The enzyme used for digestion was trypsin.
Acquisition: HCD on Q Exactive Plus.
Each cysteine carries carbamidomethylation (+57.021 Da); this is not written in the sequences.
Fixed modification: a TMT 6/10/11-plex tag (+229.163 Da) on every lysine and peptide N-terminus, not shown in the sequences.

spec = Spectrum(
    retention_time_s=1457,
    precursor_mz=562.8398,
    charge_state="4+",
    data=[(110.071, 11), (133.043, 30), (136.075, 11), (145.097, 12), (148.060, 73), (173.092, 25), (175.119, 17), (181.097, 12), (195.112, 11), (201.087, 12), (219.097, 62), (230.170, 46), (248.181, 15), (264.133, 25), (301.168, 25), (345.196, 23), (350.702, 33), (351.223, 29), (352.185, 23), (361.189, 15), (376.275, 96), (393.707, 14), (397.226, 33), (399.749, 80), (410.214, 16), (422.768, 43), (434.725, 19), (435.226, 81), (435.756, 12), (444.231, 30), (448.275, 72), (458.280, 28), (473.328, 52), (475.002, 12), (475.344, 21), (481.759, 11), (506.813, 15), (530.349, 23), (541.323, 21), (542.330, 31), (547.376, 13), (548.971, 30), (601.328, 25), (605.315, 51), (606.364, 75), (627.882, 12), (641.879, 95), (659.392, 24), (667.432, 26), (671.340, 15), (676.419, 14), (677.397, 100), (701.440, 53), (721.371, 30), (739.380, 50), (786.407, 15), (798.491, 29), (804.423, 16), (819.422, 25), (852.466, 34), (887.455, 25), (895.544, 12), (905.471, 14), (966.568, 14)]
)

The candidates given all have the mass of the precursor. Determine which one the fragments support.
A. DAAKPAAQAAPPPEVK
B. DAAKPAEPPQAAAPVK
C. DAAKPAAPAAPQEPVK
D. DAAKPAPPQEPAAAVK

A, i.e. DAAKPAAQAAPPPEVK. Matched ions (b and y): 15 for A, 5 for B, 8 for C and 5 for D.

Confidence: 0.99
Peak annotations:
whole tag: 230.170
b1: 345.196
y4^2: 351.223
y1: 376.275
y5^2: 399.749
b4^2: 422.768
y6^2: 448.275
y2: 475.344
b6^2: 506.813
b7^2: 542.330
b8^2: 606.364
b9^2: 641.879
b10^2: 677.397
y4: 701.440
y5: 798.491
y6: 895.544